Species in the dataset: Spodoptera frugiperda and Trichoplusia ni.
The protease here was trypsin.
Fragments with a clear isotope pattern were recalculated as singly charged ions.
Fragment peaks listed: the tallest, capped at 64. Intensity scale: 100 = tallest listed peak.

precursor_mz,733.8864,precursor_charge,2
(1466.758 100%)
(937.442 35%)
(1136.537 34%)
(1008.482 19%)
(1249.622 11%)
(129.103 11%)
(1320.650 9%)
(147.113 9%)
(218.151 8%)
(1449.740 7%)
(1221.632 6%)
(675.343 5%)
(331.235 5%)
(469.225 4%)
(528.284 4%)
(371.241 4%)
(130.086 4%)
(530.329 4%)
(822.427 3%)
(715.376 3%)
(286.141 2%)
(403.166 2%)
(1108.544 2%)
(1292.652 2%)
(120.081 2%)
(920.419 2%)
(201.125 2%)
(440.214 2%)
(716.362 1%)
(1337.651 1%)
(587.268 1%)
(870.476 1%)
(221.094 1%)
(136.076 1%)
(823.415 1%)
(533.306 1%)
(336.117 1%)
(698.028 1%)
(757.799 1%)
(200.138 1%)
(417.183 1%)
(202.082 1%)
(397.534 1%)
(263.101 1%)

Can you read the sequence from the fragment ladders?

The precursor has m/z 733.8864 and charge 2+, which gives a neutral mass of 1465.758 Da.

y series, C-terminal residue first, counted from water plus a proton (19.018):
y1 147.113: +128.095 = K
y2 218.151: +71.038 = A
y3 331.235: +113.084 = L/I
y5 530.329: +199.094 = a gap that fits A + Q (order open)
The whole peptide (MH+) lies 936.44 above the last y ion, matching a gap, not read here

The b ladder begins at 1.007 (a proton) and is read from the N-terminus:
b ion 528.284: +527.277 = a gap, not read here
b ion 675.343: +147.059 = F
b ion 822.427: +147.084 = F
b ion 937.442: +115.015 = D
b ion 1008.482: +71.040 = A
b ion 1136.537: +128.055 = Q
b ion 1249.622: +113.085 = L/I
b ion 1320.650: +71.028 = A
From: last b ion; to: whole peptide (MH+ - H2O); difference: 128.10 = K

Putting the steps together: {527.277}FFDAQLAK. This is not a full sequence. L is written for L/I.

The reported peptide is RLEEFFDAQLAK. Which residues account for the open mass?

527.277: RLEE, 527.270 by calculation
Calculated mass 1465.757 Da; observed 1465.758 Da.

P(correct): 99%
Peak annotations: 120.08 [F immonium], 129.10 [y1-H2O], 130.09 [y1-NH3], 147.11 [y1], 200.14 [y2-H2O], 201.13 [y2-NH3], 218.15 [y2], 263.10 [internal FD], 331.24 [y3], 371.24 [a3], 469.23 [b7^2+], 528.28 [b4], 530.33 [y5], 675.34 [b5], 822.43 [b6], 920.42 [b7-NH3], 937.44 [b7], 1008.48 [b8], 1108.54 [a9], 1136.54 [b9], 1221.63 [a10], 1249.62 [b10], 1292.65 [y11-H2O], 1320.65 [b11], 1466.76 [parent]